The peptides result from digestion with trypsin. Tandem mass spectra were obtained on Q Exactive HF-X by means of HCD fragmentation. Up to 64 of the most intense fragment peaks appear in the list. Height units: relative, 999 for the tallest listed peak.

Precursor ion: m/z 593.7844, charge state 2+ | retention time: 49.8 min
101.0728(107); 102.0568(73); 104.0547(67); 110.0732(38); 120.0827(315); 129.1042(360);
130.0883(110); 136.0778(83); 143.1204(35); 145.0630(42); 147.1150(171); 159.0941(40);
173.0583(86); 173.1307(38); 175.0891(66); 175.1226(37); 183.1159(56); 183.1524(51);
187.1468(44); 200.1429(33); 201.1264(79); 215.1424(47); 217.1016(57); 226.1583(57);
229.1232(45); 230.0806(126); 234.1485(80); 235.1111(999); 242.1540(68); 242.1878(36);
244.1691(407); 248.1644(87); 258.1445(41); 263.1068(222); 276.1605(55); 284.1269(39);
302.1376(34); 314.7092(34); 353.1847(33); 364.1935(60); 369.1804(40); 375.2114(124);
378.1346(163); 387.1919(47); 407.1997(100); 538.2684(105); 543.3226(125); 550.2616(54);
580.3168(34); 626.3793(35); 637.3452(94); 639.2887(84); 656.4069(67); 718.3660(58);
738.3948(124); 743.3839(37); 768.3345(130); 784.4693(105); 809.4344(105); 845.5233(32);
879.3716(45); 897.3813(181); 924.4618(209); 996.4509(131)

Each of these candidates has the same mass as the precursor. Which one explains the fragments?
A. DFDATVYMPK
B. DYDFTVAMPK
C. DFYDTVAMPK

Best fit: A
Count the b and y ions that match: 9 for A, 3 for B and 5 for C.

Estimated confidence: almost certain, 99%
Fragment assignments: 235.1111 = a2, 244.1691 = y2, 129.1042 = y1-H2O, 120.0827 = Imm-F, 263.1068 = b2, 924.4618 = y8, 147.1150 = y1, 378.1346 = b3, 738.3948 = y6, 375.2114 = y3, 130.0883 = y1-NH3, 809.4344 = y7, 637.3452 = y5, 136.0778 = Imm-Y, 201.1264 = int(TV), 104.0547 = Imm-M, 364.1935 = int(TVY), 226.1583 = y2-H2O, 183.1159 = int(TV-H2O), 387.1919 = int(DATV), 173.1307 = int(TV-CO)
Probably co-isolated: IKDSVLQVEETMMEK (3+), giving 242.1878 = b2, 276.1605 = y2, 407.1997 = y3, 543.3226 = b5, 639.2887 = y5, 656.4069 = b6, 768.3345 = y6, 784.4693 = b7, 897.3813 = y7, 996.4509 = y8